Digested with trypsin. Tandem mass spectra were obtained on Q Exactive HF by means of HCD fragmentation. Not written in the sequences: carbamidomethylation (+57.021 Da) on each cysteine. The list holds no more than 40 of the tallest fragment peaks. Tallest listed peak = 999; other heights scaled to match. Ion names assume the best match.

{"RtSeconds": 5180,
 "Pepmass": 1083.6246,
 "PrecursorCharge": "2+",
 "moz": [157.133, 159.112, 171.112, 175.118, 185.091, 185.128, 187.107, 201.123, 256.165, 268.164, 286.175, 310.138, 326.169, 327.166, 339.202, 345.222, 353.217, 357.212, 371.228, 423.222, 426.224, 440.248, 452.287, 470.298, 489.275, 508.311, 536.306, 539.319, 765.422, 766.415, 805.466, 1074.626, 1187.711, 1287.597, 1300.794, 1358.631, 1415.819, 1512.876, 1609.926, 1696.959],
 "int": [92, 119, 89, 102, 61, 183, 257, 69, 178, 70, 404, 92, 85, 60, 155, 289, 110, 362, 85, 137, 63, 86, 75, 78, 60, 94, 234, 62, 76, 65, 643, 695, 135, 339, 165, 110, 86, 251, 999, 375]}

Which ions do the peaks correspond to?
175.118 (y1 +R) | 489.275 (y4 +SLN) | 765.422 (y6 +YL) | 1074.626 (y9 +PVL) | 1187.711 (y10 +L) | 1300.794 (y11 +L) | 1415.819 (y12 +D) | 1512.876 (y13 +P) | 1609.926 (y14 +P) | 805.466 (y14^2+) | 1696.959 (y15 +S) | 187.107 (b2 +SV) | 286.175 (b3 +V) | 357.212 (b4 +A) | 470.298 (b5 +L) | 268.164 (b3-H2O) | 339.202 (b4-H2O) | 452.287 (b5-H2O) | 539.319 (b6-H2O) | 159.112 (a2) | 157.133 (int(AL-CO)) | 171.112 (int(VA)) | 185.091 (int(SP)) | 185.128 (int(AL)) | 201.123 (int(LS)) | 310.138 (int(PPD)) | 326.169 (int(PDL)) | 371.228 (int(VALS)) | 423.222 (int(PPDL)) | 536.306 (int(PPDLL))

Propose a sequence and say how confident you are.
SVVALSPPDLLPVLYLSLNR
Confidence in the match: secure, 99%

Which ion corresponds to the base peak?
That peak, m/z 1609.926, is y14: the last 14 residues (PPDLLPVLYLSLNR), charge 1+.

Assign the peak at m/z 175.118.
m/z 175.118, ion y1, the last residue (R), charge 1+.

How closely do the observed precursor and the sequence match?
Theory gives m/z 1083.6303; the error is then -5.2 ppm.

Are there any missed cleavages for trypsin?
There are none.